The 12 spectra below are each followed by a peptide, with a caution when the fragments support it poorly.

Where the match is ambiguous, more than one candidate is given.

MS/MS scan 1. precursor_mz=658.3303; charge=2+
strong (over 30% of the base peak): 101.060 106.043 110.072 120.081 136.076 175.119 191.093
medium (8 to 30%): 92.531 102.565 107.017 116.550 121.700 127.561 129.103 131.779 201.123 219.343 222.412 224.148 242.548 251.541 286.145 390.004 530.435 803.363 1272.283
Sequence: not identified

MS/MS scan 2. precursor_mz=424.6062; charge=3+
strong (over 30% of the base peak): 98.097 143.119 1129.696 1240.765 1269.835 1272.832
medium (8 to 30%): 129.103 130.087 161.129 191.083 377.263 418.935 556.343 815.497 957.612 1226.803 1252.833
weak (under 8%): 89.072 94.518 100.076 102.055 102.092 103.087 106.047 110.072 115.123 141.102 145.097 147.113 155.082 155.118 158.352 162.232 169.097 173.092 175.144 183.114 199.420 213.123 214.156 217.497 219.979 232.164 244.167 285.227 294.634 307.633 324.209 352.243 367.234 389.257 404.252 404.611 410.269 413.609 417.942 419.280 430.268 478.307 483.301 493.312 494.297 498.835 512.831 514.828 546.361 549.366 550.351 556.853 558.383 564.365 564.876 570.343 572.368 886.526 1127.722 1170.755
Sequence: unassigned

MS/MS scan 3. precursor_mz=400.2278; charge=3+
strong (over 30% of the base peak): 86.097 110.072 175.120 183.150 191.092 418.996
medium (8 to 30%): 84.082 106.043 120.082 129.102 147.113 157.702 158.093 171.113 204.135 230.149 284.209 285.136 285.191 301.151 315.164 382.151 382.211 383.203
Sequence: no peptide assigned

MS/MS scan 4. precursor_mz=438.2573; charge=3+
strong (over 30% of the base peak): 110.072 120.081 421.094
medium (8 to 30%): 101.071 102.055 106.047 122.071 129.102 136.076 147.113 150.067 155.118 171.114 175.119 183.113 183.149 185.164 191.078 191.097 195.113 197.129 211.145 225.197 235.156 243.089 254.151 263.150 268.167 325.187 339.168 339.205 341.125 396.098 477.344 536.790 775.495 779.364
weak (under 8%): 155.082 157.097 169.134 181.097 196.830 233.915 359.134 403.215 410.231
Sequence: unidentified

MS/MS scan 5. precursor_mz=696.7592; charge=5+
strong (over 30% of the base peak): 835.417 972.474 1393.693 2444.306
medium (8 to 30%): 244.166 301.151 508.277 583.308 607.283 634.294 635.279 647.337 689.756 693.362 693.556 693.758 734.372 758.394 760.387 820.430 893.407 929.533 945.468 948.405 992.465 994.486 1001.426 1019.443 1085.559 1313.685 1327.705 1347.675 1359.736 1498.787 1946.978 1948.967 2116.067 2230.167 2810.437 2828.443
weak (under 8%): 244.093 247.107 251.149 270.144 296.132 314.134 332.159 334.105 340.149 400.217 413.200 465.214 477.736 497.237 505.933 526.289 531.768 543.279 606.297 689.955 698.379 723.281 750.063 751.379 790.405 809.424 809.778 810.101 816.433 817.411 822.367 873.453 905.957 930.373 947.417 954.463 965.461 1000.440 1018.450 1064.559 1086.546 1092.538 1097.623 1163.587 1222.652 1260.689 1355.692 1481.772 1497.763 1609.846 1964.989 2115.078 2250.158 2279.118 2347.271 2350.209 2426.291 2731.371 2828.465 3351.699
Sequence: QDLSAHPDTAPVTGLRPAHPAYVIHTSGSTGTPK (fairly confident, 90%)
Monoisotopic mass: 3478.7593 Da
Mass error: +0.1 ppm
Share of listed intensity explained: 48%
Bonds covered: 14 of 33
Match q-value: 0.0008
Species: Streptomyces rimosus
Interpreted peaks: b(2) at 244.09, y(2) at 244.17, internal IH at 251.15, internal TAP at 270.14, internal PDT at 314.13, internal PAY at 332.16, b(3)-NH3 at 340.15, y(10)-H2O^2+ at 477.74, b(5)-H2O at 497.24, y(15)^3+ at 505.93, y(11)^2+ at 543.28, b(6)-H2O at 634.29, b(6)-NH3 at 635.28, y(7) at 647.34, p-NH3^5+ at 693.36, p-NH3^5+ M+1 at 693.56, p-NH3^5+ M+2 at 693.76, y(8) at 734.37, y(22)^3+ at 750.06, y(15)^2+ at 758.39, y(9)-H2O at 817.41, y(9) at 835.42, b(18)-NH3^2+ at 905.96, b(9)-H2O at 947.42, b(9)-NH3 at 948.41, y(10)-H2O at 954.46, y(10) at 972.47, b(10)-H2O at 1018.45, b(10)-NH3 at 1019.44, y(11) at 1085.56, y(24)^2+ at 1222.65, y(13) at 1347.68, y(15)-H2O at 1497.76, y(32)-H2O^2+ at 1609.85, b(19)-H2O at 1946.98, b(19) at 1964.99, b(21)-H2O at 2115.08, b(21)-NH3 at 2116.07, y(22)-H2O at 2230.17, b(22)-NH3 at 2279.12, y(23) at 2347.27, y(24)-H2O at 2426.29, y(24) at 2444.31, y(28)-H2O at 2810.44, y(28) at 2828.47, y(33) at 3351.70

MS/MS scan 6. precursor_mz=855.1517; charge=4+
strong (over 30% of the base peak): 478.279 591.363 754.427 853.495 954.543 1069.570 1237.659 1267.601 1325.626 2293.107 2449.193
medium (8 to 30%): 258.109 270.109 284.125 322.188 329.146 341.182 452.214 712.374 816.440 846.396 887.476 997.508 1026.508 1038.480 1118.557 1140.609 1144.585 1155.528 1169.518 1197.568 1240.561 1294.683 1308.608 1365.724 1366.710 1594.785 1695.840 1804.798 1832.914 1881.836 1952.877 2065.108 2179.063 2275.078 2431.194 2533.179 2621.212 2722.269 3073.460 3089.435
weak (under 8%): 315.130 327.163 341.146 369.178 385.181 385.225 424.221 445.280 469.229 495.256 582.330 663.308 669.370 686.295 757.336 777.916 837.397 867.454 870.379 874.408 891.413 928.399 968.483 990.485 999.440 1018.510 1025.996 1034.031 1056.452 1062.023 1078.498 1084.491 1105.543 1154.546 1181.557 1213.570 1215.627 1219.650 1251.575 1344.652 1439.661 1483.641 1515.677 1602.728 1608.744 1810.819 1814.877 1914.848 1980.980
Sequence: AEQPNGVTSPEELIAAAHSSC(+57.02)YSMAFSHGLAGK (confident, 99%)
Monoisotopic mass: 3416.5765 Da
Mass error: +0.3 ppm
Share of listed intensity explained: 18%
Bonds covered: 21 of 32
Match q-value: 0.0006
Species: Streptomyces rimosus
Interpreted peaks: b(3) at 329.15, y(5) at 445.28, y(6) at 582.33, y(7) at 669.37, y(8) at 816.44, y(32)^4+ at 837.40, y(16)^2+ at 870.38, y(25)^3+ at 874.41, y(9) at 887.48, y(10) at 1018.51, y(11) at 1105.54, y(22)^2+ at 1154.55, y(12)-NH3 at 1251.58, y(24)^2+ at 1267.60, y(28)^2+ at 1439.66, y(14) at 1515.68, y(15) at 1602.73, y(17) at 1810.82, y(18) at 1881.84, y(19) at 1952.88, y(21) at 2179.06, y(25) at 2621.21, y(26) at 2722.27, y(30) at 3089.44

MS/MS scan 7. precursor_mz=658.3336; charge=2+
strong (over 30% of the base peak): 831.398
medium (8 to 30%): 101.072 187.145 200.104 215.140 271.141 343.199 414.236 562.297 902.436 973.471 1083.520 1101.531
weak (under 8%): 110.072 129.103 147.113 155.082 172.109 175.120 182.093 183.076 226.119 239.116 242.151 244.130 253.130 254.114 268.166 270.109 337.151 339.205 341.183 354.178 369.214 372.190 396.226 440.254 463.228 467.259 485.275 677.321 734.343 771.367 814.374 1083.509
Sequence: unknown

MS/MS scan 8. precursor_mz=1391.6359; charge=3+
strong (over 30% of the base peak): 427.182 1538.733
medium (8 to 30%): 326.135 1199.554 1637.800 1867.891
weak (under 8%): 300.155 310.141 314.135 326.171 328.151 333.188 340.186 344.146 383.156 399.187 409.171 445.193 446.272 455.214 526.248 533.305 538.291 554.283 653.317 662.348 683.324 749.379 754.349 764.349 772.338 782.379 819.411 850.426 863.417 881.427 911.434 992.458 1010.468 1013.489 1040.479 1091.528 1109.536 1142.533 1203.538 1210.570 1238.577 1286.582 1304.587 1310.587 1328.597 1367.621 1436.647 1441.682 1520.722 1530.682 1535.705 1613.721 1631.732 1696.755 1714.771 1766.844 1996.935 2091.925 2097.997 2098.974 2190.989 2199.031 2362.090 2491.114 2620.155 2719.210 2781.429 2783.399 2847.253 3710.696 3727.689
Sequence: (+42.01)-AETTPETPLDEVEVEEYTTETEVPLEGEYTSESLASR (confident, 99%)
Monoisotopic mass: 4171.8856 Da
Mass error: +0.1 ppm
Share of listed intensity explained: 78%
Bonds covered: 23 of 36
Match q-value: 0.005
Species: Streptomyces rimosus
Interpreted peaks: internal TTP at 300.16, internal TPE-H2O at 310.14, b(3)-H2O at 326.14, internal PLD at 326.17, internal TPE at 328.15, y(3) at 333.19, internal PLE at 340.19, b(3) at 344.15, b(4)-H2O at 427.18, b(4) at 445.19, y(4) at 446.27, internal PLDE at 455.21, internal PLEGE at 526.25, y(5) at 533.31, internal PETPL at 538.29, internal PLDEV at 554.28, internal PETPLD at 653.32, y(6) at 662.35, internal PLDEVE at 683.32, y(7) at 749.38, b(7) at 772.34, y(15)^2+ at 819.41, y(8) at 850.43, y(9) at 1013.49, y(10) at 1142.53, y(11) at 1199.55, y(23)^2+ at 1310.59, y(12) at 1328.60, b(13)-H2O at 1436.65, y(13) at 1441.68, y(14)-H2O at 1520.72, b(14)-H2O at 1535.71, y(14) at 1538.73, y(15) at 1637.80, y(16) at 1766.84, y(17) at 1867.89, y(18) at 1996.94, y(19) at 2098.00, y(20) at 2199.03, y(21) at 2362.09, y(33)-H2O at 3710.70

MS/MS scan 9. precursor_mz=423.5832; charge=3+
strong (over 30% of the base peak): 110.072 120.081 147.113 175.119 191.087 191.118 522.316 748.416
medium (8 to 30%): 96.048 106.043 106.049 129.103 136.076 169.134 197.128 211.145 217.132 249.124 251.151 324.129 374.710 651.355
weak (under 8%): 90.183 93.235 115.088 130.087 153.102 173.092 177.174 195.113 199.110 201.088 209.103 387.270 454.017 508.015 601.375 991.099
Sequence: not identified

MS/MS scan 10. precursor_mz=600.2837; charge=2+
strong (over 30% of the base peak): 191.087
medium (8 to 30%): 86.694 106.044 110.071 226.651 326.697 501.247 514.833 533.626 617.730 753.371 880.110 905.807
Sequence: NIEDVQPNDR (tentative, 55%) or anything else (tentative, 45%)
Interpreted peaks: y(4) at 501.25

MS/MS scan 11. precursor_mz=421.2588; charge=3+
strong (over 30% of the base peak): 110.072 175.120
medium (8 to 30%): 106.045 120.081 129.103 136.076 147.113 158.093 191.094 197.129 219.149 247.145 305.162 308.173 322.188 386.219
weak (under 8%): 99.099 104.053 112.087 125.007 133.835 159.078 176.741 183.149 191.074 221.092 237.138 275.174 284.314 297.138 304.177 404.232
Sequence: not identified

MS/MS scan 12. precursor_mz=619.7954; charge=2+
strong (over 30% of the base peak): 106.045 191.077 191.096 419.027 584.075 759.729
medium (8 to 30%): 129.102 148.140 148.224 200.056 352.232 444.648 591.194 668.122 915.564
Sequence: KM(+15.99)DRDVSSER (tentative, 60%) or anything else (tentative, 40%)
Interpreted peaks: nothing assigned

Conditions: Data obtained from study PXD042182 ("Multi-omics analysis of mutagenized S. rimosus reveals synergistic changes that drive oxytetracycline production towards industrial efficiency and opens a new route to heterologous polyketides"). Sample organism: Streptomyces rimosus subsp. rimosus. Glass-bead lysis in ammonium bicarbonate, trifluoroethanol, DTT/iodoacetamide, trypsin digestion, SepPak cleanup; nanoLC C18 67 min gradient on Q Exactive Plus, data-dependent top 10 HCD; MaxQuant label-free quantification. Cleaved with trypsin. Processing: isotope clusters collapsed and converted to charge 1; other peaks left as measured.